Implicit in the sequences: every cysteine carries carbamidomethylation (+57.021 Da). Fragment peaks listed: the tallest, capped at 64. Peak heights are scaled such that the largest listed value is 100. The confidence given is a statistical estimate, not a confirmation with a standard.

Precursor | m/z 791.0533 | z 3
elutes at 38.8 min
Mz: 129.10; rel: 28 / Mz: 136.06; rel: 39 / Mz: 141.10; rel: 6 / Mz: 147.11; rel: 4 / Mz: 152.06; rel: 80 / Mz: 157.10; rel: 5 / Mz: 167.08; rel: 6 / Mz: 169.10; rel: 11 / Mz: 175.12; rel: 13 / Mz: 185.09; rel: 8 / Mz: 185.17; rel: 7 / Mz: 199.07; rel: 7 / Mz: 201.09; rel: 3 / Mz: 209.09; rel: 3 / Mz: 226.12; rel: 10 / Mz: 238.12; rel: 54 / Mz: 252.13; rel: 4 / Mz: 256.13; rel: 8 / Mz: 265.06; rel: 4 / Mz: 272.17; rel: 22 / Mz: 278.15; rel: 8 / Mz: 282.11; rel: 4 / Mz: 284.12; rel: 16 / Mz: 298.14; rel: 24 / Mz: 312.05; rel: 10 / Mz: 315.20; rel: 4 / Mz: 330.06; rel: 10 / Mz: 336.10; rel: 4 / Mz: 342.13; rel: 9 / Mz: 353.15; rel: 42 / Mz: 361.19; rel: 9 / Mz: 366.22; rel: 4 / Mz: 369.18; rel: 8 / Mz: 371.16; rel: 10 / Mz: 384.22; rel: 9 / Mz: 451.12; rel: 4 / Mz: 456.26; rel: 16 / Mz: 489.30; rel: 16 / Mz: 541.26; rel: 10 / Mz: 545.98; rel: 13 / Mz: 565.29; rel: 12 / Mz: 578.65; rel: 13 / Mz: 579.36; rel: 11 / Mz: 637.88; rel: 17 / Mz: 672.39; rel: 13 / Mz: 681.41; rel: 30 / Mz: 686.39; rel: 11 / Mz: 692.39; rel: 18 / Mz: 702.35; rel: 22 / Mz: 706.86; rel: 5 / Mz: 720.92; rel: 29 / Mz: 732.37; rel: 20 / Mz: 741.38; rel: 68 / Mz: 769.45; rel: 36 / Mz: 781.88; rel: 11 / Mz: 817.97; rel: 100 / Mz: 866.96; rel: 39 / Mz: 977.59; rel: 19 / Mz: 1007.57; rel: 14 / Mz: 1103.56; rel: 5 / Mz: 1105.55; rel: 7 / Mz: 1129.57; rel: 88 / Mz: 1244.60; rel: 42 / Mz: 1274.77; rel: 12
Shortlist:
- ESVAAT[+79.9663]PPPS[+79.9663]PSLPAKPKPPSR: 60%
- ES[+79.9663]VAATPPPS[+79.9663]PSLPAKPKPPSR: 30%
Localization is not certain.
Protein match: Low-density lipoprotein receptor-related protein 2 (LRP2, P98164); Location: 4607-4628; Observed mass: 2370.138 Da
Assigned peaks, assuming the first:
y1	175.12
b2-H2O	199.07
b3-H2O	298.14
b4-H2O	369.18
y4	456.26
y9 2+	489.30
b6-H3PO4	541.26
y12 2+	637.88
y13-H3PO4 2+	672.39
y6	681.41
y14-H3PO4 2+	720.92
y15-H3PO4 2+	769.45
y16-H3PO4 2+	817.97
y16 2+	866.96
y9	977.59
y12	1274.77

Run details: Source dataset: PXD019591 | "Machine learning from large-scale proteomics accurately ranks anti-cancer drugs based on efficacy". Biological source: Homo sapiens. Enzymatic digestion was performed using trypsin. The instrument in this experiment was Q Exactive Plus.